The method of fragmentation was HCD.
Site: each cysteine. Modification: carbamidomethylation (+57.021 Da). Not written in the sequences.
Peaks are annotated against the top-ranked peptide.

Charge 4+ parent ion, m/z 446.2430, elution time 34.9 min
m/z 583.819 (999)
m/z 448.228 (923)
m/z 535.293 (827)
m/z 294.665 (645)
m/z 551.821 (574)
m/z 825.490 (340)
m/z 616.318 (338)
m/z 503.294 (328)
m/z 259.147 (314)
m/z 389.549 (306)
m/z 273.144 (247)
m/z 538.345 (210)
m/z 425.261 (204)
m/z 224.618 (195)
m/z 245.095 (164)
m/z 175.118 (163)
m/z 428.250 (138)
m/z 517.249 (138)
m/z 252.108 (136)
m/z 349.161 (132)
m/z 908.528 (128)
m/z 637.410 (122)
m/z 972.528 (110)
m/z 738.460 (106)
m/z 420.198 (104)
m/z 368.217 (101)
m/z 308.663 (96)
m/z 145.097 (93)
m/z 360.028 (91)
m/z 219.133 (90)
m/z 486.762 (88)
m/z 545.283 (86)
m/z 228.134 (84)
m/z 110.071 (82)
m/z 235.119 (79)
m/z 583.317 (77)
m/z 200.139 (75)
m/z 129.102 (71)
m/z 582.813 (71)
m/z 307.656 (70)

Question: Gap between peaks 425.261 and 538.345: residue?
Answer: Observed difference: 113.084. Matching residue: leucine or isoleucine (L/I). Residue mass: 113.084.

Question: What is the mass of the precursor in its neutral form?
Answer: Mass (neutral) 1780.943 Da, computed as (m/z − 1.00728) × 4.

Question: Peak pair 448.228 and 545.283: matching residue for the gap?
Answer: Gap: 97.055 | Match: proline (P) | Residue mass: 97.053

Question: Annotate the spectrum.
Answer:
ion	m/z
y1+	175.118
y3+	425.261
y4+	538.345
y5+	637.410
y6+	738.460
y7+	825.490
y8+	972.528
y8++	486.762
y9++	535.293
y10++	583.819
y10+++	389.549
b4+	448.228
b4++	224.618
b5+	545.283
b5++	273.144
b6+	616.318
b6++	308.663
y8-CH4SO+	908.528
y9-CH4SO++	503.294
y10-CH4SO++	551.821
internal PH	235.119
internal PM(+15.99)	245.095
internal HN	252.108
internal PHN	349.161
internal HNPA	420.198
internal PHNPA	517.249
H immonium	110.071

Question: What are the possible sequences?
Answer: VPHNPAPPM(+15.99)STVIHIR
Confidence in the match: 99%
Also possible: n/a